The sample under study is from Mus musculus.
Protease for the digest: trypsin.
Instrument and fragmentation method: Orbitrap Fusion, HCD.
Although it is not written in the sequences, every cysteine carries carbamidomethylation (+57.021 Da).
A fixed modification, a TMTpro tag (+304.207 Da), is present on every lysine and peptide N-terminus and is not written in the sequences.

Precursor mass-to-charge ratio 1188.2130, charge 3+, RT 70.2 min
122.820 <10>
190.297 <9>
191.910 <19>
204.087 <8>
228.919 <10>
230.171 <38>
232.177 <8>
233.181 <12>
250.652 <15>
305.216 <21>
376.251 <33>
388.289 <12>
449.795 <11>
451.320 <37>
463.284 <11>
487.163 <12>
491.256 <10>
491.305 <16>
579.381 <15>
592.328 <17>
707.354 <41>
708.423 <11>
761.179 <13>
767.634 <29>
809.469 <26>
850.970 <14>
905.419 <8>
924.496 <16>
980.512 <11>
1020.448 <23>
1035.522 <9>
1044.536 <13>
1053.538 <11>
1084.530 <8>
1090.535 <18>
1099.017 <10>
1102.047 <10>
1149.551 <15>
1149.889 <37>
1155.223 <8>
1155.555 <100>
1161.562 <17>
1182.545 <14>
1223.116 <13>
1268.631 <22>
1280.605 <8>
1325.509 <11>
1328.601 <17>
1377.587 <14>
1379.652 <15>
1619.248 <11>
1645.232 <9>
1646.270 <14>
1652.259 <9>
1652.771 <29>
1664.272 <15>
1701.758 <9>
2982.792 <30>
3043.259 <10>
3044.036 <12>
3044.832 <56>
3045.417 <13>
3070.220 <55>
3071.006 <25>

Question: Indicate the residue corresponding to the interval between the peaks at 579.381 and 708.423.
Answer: The peaks are 129.042 apart, matching glutamate (E) with residue mass 129.043.

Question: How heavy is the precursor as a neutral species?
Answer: It comes to 3561.617 Da, via (m/z − 1.00728) × 3.

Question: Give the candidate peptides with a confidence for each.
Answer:
1. ASEDES[Phospho]DLEDEEEKSQEDTEQK | 99%

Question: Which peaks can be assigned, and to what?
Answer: y1+ = 451.32; y2+ = 579.38; y3+ = 708.42; y4+ = 809.47; y5+ = 924.50; y6+ = 1053.54; y8+ = 1268.63; y9++ = 850.97; y12++ = 1044.54; y13++ = 1102.05; y15++ = 1223.12; b1+ = 376.25; b2+ = 463.28; b3+ = 592.33; b4+ = 707.35; b18++ = 1377.59; y6-H2O+ = 1035.52; y18-H3PO4++ = 1379.65; b6-H3PO4+ = 905.42; b7-H3PO4+ = 1020.45; b14-H3PO4++ = 1099.02; b18-H3PO4++ = 1328.60; precursor-H3PO4+++ = 1155.56; precursor-NH3+++ = 1182.55; whole tag = 305.22

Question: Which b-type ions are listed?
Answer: b1, b2, b3, b4 and b18.

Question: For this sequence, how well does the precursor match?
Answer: The m/z calculates to 1188.2136, so the error is -0.5 ppm.

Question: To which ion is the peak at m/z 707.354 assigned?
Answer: The m/z 707.354 peak is b4+, meaning the first 4 residues (ASED), charge 1+.

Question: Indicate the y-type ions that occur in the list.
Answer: y1, y2, y3, y4, y5, y6, y8, y9, y12, y13 and y15.